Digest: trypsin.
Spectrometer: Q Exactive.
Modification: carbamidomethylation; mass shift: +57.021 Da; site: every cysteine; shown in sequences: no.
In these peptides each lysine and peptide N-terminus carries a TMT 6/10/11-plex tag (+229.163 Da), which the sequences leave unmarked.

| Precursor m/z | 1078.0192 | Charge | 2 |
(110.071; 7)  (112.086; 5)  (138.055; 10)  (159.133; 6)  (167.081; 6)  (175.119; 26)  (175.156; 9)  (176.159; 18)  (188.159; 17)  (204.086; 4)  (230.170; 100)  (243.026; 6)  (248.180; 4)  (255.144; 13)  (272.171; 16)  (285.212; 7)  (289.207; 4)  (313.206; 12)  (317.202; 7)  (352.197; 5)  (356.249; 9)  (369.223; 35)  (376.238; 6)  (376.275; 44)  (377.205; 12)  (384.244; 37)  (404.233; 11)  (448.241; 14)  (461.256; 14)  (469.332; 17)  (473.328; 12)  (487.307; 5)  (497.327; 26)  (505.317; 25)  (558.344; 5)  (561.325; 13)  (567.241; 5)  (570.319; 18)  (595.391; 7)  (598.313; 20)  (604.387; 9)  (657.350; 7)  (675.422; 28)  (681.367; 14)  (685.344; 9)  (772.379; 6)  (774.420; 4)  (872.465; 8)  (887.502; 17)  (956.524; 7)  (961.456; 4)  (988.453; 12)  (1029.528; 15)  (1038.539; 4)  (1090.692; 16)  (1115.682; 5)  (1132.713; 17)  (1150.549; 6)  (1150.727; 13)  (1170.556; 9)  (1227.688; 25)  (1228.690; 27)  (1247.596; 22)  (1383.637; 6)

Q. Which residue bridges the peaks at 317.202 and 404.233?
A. For a gap of 87.031, the match is serine (S), with residue mass 87.032.

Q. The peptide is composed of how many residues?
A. It contains 16 residues.

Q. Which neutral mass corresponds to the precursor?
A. 2154.024 Da; that is (m/z − 1.00728) times 2.

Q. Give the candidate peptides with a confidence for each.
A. SSGHSSSELS[Phospho]PDAVEK - secure, 99%

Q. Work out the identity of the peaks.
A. 110.071 is Imm-H, 230.170 is tag ion, 289.207 is a1, 317.202 is b1, 376.238 is a2, 376.275 is y1, 404.233 is b2, 461.256 is b3, 487.307 is y2-H2O, 505.317 is y2, 570.319 is a4, 598.313 is b4, 604.387 is y3, 657.350 is a5, 675.422 is y4, 685.344 is b5, 772.379 is b6, 887.502 is y6, 956.524 is y7-H3PO4, 988.453 is b8, 1150.549 is y8-NH3, 1170.556 is b10-H3PO4

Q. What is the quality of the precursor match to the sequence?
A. From the calculated m/z, 1078.0197, an error of -0.4 ppm follows.

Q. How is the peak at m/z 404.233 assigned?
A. The annotation at m/z 404.233 is b2, which stands for the first 2 residues (SS), charge 1+.